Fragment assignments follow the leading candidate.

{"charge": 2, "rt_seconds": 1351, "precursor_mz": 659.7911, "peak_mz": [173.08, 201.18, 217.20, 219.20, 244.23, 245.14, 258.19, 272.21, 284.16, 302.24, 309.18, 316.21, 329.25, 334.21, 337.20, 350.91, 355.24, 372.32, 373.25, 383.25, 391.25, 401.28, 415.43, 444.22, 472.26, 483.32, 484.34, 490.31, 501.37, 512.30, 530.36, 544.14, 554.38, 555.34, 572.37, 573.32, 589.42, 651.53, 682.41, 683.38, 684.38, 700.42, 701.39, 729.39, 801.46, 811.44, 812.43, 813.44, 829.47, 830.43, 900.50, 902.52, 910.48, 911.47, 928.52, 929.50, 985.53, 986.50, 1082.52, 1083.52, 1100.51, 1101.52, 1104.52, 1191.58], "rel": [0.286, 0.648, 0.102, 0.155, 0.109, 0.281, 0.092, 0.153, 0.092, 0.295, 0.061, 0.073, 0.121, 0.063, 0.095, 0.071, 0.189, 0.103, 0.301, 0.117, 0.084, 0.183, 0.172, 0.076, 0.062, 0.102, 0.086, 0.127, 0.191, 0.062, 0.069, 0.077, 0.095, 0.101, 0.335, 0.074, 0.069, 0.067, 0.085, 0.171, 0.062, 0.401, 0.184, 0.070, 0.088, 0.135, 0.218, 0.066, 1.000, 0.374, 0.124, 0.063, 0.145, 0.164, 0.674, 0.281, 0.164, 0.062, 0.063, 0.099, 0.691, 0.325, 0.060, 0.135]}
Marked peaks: 201.18 [y2-H2O], 219.20 [y2], 244.23 [b2], 316.21 [y3-H2O], 334.21 [y3], 350.91 [b6²⁺], 355.24 [b3-NH3], 372.32 [b3], 373.25 [y4-H2O], 391.25 [y4], 415.43 [b7²⁺], 472.26 [y5-H2O], 483.32 [b4-H2O], 490.31 [y5], 501.37 [b4], 554.38 [b5-H2O], 555.34 [b5-NH3], 572.37 [b5], 573.32 [b5 M+1], 682.41 [b6-H2O], 683.38 [b6-NH3], 684.38 [b6-NH3 M+1], 700.42 [b6], 701.39 [b6 M+1], 729.39 [y7-H2O], 801.46 [y8-NH3 or a7], 811.44 [b7-H2O], 812.43 [b7-NH3], 813.44 [b7-NH3 M+1], 829.47 [b7], 830.43 [b7 M+1], 900.50 [a8], 910.48 [b8-H2O], 911.47 [b8-NH3], 928.52 [b8], 985.53 [b9], 986.50 [b9 M+1], 1082.52 [b10-H2O], 1083.52 [b10-NH3], 1100.51 [b10], 1101.52 [b10 M+1]
Shortlist:
  KDQEAQEVGDEA - confident, 99%
Calculated mass: 1317.5685 Da
Error: -0.6 ppm
Bonds covered: 9 of 11
Observed mass: 1317.568 Da
Stretches of unproven order: K1-D2, E11-A12

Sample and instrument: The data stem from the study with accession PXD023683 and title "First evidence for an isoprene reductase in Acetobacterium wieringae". Sample details: organism: enrichment culture (Acetobacterium wieringae and Comamonas sp.); material: cells; medium: H2/bicarbonate minimal medium; treatment: no isoprene; time: 10 days. Enzymatic digestion was performed using trypsin. MS/MS on Orbitrap Fusion Lumos, fragmentation by HCD. The fragment scans are low resolution (about ±0.5 m/z).